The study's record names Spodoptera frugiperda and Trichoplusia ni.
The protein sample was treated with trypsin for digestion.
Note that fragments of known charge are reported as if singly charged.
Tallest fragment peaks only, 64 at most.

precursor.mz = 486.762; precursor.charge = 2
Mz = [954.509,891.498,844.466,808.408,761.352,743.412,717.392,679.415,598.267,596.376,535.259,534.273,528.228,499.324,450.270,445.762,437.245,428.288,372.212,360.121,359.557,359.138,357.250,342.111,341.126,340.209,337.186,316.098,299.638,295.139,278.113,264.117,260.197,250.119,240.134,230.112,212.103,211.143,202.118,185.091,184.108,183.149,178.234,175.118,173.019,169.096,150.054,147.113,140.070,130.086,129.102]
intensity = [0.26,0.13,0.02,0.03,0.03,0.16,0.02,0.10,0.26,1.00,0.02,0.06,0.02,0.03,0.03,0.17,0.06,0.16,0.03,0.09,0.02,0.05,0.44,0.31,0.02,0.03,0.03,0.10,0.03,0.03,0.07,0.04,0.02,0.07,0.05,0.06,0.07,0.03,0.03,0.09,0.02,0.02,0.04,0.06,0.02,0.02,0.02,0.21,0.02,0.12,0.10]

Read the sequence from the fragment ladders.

The precursor ion (m/z 486.762, charge 2+) has a neutral mass of 971.509 Da.

Here is the y series, read from the C-terminus and starting from water plus a proton (19.018):
y1 147.113: +128.095 = K
y2 260.197: +113.084 = L/I
y3 357.250: +97.053 = P
y4 428.288: +71.038 = A
y5 499.324: +71.036 = A
y6 596.376: +97.052 = P
y7 743.412: +147.036 = M(+15.99)
y8 844.466: +101.054 = T
The whole peptide (MH+) lies 128.05 above the last y ion, matching Q

The matching peptide is QTM[Oxidation]PAAPIK; 971.511 Da is its calculated mass. Caveat: nothing in these steps tells L from I.

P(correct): 99%
Peaks accounted for: 129.102 = y1-H2O | 130.086 = y1-NH3 | 147.113 = y1 | 169.096 = internal PA | 183.149 = internal PI-CO | 202.118 = a2 | 211.143 = internal PI | 212.103 = b2-H2O | 230.112 = b2 | 240.134 = internal PAA | 260.197 = y2 | 337.186 = internal PAAP | 340.209 = y7-CH4SO 2+ | 357.250 = y3 | 359.138 = b3-H2O | 360.121 = b3-NH3 | 372.212 = y7 2+ | 428.288 = y4 | 450.270 = internal PAAPI | 499.324 = y5 | 596.376 = y6 | 598.267 = b6-H2O | 679.415 = y7-CH4SO | 743.412 = y7 | 808.408 = b8-H2O | 844.466 = y8